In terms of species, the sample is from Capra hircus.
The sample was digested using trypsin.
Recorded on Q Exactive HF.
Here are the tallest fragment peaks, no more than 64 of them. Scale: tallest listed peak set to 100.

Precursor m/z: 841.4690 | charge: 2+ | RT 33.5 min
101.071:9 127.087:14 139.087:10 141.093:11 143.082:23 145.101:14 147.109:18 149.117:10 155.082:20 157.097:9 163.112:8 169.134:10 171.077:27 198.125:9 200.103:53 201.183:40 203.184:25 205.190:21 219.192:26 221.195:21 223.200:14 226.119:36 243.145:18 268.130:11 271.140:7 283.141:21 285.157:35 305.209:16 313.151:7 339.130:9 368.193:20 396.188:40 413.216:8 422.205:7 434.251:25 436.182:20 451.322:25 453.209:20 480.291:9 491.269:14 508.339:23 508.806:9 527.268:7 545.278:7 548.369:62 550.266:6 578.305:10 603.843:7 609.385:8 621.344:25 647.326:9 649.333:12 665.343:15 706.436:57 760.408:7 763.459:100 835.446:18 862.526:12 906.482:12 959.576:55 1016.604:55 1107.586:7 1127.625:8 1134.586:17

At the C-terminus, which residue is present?
Lysine (K)

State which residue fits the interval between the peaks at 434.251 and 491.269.
A difference of 57.018 is observed; it matches glycine (G), residue mass 57.021.

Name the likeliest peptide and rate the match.
(itraq8)-EGSSIGAIDPK(itraq8) - fairly confident, 90%

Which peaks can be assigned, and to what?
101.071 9 ?
127.087 14 ?
139.087 10 ?
141.093 11 ?
143.082 23 ?
145.101 14 ?
147.109 18 ?
149.117 10 ?
155.082 20 ?
157.097 9 ?
163.112 8 ?
169.134 10 ?
171.077 27 ?
198.125 9 ?
200.103 53 ?
201.183 40 ?
203.184 25 ?
205.190 21 ?
219.192 26 ?
221.195 21 ?
223.200 14 ?
226.119 36 ?
243.145 18 ?
268.130 11 ?
271.140 7 ?
283.141 21 ?
285.157 35 ?
305.209 16 tag ion
313.151 7 ?
339.130 9 ?
368.193 20 ?
396.188 40 ?
413.216 8 ?
422.205 7 ?
434.251 25 b1
436.182 20 ?
451.322 25 y1
453.209 20 ?
480.291 9 ?
491.269 14 b2
508.339 23 ?
508.806 9 ?
527.268 7 ?
545.278 7 ?
548.369 62 y2
550.266 6 ?
578.305 10 b3
603.843 7 ?
609.385 8 ?
621.344 25 ?
647.326 9 b4-H2O
649.333 12 ?
665.343 15 b4
706.436 57 ?
760.408 7 b5-H2O
763.459 100 ?
835.446 18 b6
862.526 12 ?
906.482 12 b7
959.576 55 ?
1016.604 55 ?
1107.586 7 ?
1127.625 8 ?
1134.586 17 b9

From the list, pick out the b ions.
b1, b2, b3, b4, b6, b7 and b9.